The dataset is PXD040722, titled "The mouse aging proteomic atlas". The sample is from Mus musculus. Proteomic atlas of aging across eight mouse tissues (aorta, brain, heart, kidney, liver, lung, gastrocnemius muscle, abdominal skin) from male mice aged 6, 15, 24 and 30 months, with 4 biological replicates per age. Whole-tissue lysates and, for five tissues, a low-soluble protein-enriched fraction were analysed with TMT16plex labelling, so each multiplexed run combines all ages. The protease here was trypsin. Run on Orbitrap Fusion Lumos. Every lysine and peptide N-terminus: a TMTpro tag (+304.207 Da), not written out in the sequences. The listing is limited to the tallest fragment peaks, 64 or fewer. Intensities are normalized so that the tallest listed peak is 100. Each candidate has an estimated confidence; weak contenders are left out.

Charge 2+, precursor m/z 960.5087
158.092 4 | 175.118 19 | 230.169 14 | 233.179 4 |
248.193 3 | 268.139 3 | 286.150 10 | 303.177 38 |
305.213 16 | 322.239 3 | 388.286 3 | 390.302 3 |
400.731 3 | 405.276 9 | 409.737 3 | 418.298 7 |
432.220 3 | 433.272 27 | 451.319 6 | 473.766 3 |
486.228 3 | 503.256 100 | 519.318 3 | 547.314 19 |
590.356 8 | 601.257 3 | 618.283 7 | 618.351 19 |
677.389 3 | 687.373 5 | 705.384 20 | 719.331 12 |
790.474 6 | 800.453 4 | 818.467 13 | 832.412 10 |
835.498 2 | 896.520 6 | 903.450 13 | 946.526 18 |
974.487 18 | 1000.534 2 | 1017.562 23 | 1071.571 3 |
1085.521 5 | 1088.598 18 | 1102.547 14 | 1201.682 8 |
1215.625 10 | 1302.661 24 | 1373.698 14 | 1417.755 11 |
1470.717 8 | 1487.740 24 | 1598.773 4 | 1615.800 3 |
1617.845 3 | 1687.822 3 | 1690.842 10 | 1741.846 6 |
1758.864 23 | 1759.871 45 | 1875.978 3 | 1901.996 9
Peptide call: QNASLQAAITDAEQR, 0.99
Formula: C73[13C]7H135N23[15N]2O29; Intensity explained: 77%; Bonds covered: 14 of 14; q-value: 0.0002
Fragment matches: [(158.092, "y1-NH3"), (175.118, "y1"), (286.150, "y2-NH3"), (303.177, "y2"), (305.213, "intact tag"), (405.276, "a1"), (432.220, "y3"), (433.272, "b1"), (486.228, "y4-NH3"), (503.256, "y4"), (519.318, "a2"), (547.314, "b2"), (590.356, "a3"), (601.257, "y5-NH3"), (618.283, "y5"), (618.351, "b3"), (677.389, "a4"), (687.373, "b4-H2O"), (705.384, "b4"), (719.331, "y6"), (790.474, "a5"), (800.453, "b5-H2O"), (818.467, "b5"), (832.412, "y7"), (903.450, "y8"), (946.526, "b6"), (974.487, "y9"), (1000.534, "b7-NH3"), (1017.562, "b7"), (1071.571, "b8-NH3"), (1085.521, "y10-NH3"), (1088.598, "b8"), (1102.547, "y10"), (1201.682, "b9"), (1215.625, "y11"), (1302.661, "y12"), (1373.698, "y13"), (1417.755, "b11"), (1470.717, "y14-NH3"), (1487.740, "y14"), (1617.845, "b13")]